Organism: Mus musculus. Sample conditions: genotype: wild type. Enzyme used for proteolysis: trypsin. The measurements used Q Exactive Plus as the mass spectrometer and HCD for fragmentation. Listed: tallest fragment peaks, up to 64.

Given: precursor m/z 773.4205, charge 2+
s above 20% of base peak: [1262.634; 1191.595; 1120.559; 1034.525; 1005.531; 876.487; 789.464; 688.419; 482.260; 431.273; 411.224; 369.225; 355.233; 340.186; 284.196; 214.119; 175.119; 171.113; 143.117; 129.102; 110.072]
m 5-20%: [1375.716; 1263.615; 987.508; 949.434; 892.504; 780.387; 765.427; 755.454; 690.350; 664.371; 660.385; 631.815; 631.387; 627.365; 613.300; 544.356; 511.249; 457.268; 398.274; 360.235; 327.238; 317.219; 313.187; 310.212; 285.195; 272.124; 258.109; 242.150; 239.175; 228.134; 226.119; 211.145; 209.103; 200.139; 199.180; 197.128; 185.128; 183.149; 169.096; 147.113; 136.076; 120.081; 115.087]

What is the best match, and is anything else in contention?
GILAADESTGSIAK(+57.02)R [highly likely]

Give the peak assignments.
143.117	a2
171.113	b2
175.119	y1
185.128	internal-LA
258.109	internal-AAD
284.196	b3
327.238	a4
355.233	b4
360.235	y2
431.273	y3
544.356	y4
631.387	y5
631.815	y12^2+
789.464	y7
876.487	y8
1005.531	y9
1120.559	y10
1191.595	y11
1262.634	y12
1375.716	y13

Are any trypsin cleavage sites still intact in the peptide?
Zero.

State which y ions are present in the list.
y1, y2, y3, y4, y5, y7, y8, y9, y10, y11, y12 and y13.

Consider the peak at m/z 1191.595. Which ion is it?
Assignment for m/z 1191.595: y11, i.e. the last 11 residues (ADESTGSIAKR), charge 1+.